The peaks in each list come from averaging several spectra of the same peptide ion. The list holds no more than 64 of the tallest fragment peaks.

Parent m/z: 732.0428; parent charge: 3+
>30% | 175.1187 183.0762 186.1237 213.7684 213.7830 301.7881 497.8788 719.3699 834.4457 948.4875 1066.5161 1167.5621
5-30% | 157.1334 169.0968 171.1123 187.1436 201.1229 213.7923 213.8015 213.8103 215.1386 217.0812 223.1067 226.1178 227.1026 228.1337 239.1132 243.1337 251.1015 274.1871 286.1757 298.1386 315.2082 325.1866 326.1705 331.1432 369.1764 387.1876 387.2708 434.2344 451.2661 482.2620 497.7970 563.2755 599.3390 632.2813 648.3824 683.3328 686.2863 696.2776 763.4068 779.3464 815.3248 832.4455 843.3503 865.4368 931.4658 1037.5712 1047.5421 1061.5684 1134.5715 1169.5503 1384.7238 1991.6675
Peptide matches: {"YSPQGSVVDVTLNADNFIVR": "90%"}
Elemental formula: C97H152N26O32
Monoisotopic mass: 2193.1066 Da
Matched intensity: 22%
Source protein: Sensor protein QseC (qseC, P40719)
Species: Escherichia coli
Interpreted peaks: 175.12 y1+ | 274.19 y2+ | 387.27 y3+ | 648.38 y5+ | 763.41 y6+ | 834.45 y7+ | 948.49 y8+ | 1061.57 y9+ | 251.10 b2+ | 931.47 y8-NH3+ | 223.11 a2+ | 286.18 internal SVV

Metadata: Sample source (organism): Escherichia coli. The technique used to fragment the peptides was HCD.